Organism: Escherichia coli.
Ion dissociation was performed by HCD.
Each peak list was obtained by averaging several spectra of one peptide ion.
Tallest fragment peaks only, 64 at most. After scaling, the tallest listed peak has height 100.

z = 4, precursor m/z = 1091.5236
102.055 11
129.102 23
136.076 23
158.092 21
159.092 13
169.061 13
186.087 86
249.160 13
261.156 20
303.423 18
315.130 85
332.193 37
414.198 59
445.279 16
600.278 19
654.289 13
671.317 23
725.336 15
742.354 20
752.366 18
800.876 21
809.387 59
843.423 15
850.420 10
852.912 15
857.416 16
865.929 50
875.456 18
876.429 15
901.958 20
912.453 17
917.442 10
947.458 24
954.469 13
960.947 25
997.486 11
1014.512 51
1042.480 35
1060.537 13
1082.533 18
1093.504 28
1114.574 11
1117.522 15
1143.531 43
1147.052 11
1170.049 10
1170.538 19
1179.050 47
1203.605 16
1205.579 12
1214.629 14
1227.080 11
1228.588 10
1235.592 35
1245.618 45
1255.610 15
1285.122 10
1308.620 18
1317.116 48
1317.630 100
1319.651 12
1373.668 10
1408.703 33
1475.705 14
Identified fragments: 102.055 = imm. E, 129.102 = y1-H2O, 136.076 = imm. Y, 158.092 = a2, 159.092 = imm. W, 169.061 = b2-NH3, 186.087 = b2, 261.156 = y2, 315.130 = b3, 332.193 = y3, 414.198 = b4, 445.279 = y4, 600.278 = b5, 654.289 = b6-NH3, 671.317 = b6, 742.354 = b7, 752.366 = b14^2+, 800.876 = b15-NH3^2+, 809.387 = b15^2+, 850.420 = y8-NH3, 852.912 = y15^2+, 857.416 = b16-NH3^2+, 865.929 = b16^2+, 912.453 = b9, 947.458 = b17^2+, 960.947 = y17^2+, 997.486 = y9-NH3, 1014.512 = y9, 1042.480 = y18^2+, 1143.531 = y20^2+, 1147.052 = y21-CH4SO^2+, 1170.049 = y21-H2O^2+, 1170.538 = y21-NH3^2+, 1179.050 = y21^2+, 1203.605 = b11, 1214.629 = y11, 1227.080 = y22-NH3^2+, 1235.592 = y22^2+, 1285.122 = y23-CH4SO^2+, 1317.116 = y23^2+, 1317.630 = y23^2+ M+1, 1373.668 = y24^2+, 1475.705 = y13
Likeliest peptide: NAEVWAAGLKYDANNIYLATTYSETQNM[Oxidation]TVFGNNHIANK
Probability: 0.99
Monoisotopic mass: 4362.0651 Da; Backbone bonds with an ion: 23 of 38